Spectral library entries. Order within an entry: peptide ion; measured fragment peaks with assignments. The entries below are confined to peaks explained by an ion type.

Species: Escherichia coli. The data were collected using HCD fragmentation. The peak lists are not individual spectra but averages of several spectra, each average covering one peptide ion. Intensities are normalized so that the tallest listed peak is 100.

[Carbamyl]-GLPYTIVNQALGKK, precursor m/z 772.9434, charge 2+
129.103,"31" "y1-H2O"
136.077,"17" "imm Y"
143.119,"7" "LG-CO internal"
147.114,"16" "y1"
171.114,"8" "LG internal"
183.151,"10" "LP-CO internal"
186.125,"15" "a2"
197.130,"8" "TI-H2O internal"
211.146,"11" "LP internal"
214.120,"17" "b2"
215.141,"10" "TI internal"
233.130,"50" "PY-CO internal"
261.125,"33" "PY internal"
311.174,"15" "b3"
332.232,"14" "y3"
344.163,"26" "PYT-H2O internal"
362.174,"34" "PYT internal"
445.316,"8" "y4"
475.259,"9" "LPYT internal"
516.355,"8" "y5"
536.335,"10" "y10++"
557.275,"9" "b5-H2O"
574.327,"16" "PYTIV internal"
617.866,"9" "y11++"
657.388,"27" "y12-H2O++"
666.392,"100" "y12++"
670.361,"7" "b6-H2O"
758.454,"34" "y7"
857.528,"54" "y8"
970.615,"32" "y9"
1071.661,"56" "y10"
1234.725,"23" "y11"
1331.780,"30" "y12"
Conf.: 99%

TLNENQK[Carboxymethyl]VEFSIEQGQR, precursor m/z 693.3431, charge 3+
173.128,"11" "SI-CO internal"
175.119,"15" "y1"
183.113,"16" "SI-H2O internal"
187.144,"100" "a2"
197.128,"3" "b2-H2O"
200.139,"7" "LN-CO internal"
201.123,"16" "SI internal"
215.139,"25" "b2"
228.135,"6" "LN internal"
229.118,"6" "VE internal"
329.181,"4" "b3"
360.198,"13" "y3"
471.232,"5" "y4-NH3"
488.257,"21" "y4"
617.300,"38" "y5"
730.383,"28" "y6"
817.414,"34" "y7"
923.440,"11" "y15-H2O++"
964.484,"29" "y8"
1075.516,"5" "y9-H2O"
1093.525,"38" "y9"
1192.593,"21" "y10"
Conf.: 99%

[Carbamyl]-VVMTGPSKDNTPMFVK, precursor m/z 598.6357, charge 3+
104.053,"34" "imm M"
115.087,"46" "a1"
120.081,"27" "imm F"
129.102,"32" "y1-H2O"
130.087,"12" "y1-NH3"
143.082,"50" "b1"
147.113,"25" "y1"
197.129,"14" "y3++"
242.150,"100" "b2"
246.181,"11" "y2"
313.186,"6" "PSK internal"
376.169,"6" "PMF internal"
393.249,"8" "y3"
621.343,"14" "y5"
632.323,"9" "y11++"
660.833,"17" "y12++"
711.357,"15" "y13++"
776.877,"11" "y14++"
951.459,"10" "y8"
Conf.: 99%